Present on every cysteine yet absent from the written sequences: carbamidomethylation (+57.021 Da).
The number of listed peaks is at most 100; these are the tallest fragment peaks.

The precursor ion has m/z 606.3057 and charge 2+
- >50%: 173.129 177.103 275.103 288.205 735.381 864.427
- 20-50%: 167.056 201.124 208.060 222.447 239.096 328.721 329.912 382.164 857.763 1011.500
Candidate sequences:
#1 SLFEQFGDIR (highly likely)
Modified residues: none
Theoretical neutral mass: 1210.5982 Da
Precursor mass error: -1.1 ppm
Observed mass: 1210.597 Da
Explained peaks: y2 (288.21); y6 (735.38); y7 (864.43); y8 (1011.50); b2 (201.12); a2 (173.13)

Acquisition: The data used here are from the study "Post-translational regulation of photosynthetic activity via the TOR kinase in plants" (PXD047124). The sample comes from Nicotiana benthamiana. Recorded for this sample: material: leaf; treatment: biotin labelling; extract: streptavidin enrichment of biotinylated proteins. Digestion protease: trypsin. Fragmentation was carried out by HCD, with Q Exactive as the instrument.